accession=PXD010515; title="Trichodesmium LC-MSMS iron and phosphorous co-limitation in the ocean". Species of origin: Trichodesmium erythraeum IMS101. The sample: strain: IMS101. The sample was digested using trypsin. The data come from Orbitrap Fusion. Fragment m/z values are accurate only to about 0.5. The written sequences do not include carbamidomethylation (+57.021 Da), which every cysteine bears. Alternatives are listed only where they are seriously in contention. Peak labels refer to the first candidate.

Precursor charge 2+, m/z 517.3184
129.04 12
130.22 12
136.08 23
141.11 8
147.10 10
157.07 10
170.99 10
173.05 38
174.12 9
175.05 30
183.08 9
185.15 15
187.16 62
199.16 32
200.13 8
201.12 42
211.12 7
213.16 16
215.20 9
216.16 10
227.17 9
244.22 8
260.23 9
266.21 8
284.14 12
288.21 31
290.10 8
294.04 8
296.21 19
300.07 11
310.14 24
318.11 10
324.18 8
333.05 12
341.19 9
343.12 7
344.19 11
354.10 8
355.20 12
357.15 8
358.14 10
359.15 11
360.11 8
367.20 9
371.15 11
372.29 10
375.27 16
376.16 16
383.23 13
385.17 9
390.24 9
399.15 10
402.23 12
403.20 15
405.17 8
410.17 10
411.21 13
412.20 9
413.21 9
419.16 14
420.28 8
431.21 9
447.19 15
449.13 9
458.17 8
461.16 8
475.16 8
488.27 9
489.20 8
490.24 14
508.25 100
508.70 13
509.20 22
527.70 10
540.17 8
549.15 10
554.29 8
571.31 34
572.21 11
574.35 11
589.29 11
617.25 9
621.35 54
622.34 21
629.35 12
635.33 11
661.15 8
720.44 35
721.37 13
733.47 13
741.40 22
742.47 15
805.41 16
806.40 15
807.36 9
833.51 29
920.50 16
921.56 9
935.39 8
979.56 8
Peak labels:
147.10 y1 +K
310.14 y2 +Y
411.21 y3 +T
508.25 y4 +P
621.35 y5 +I
720.44 y6 +V
833.51 y7 +L
920.50 y8 +S
201.12 b2 +LS
490.24 y4-18
183.08 b2-18
296.21 b3-18
173.05 a2
136.08 immonium Y
622.34 y5+i
721.37 y6+i
921.56 y8+i
Sequence: LSLVIPTYK 0.99
PTMs: none
Molecular formula: C50H84N10O13
Calculated monoisotopic mass: 1032.6219 Da
Precursor mass error: +0.3 ppm
Intensity explained: 32%
Backbone bonds with an ion: 8 of 8
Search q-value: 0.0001
Source protein: Dolichol-phosphate mannosyltransferase (Tery_3784, Q10Y43)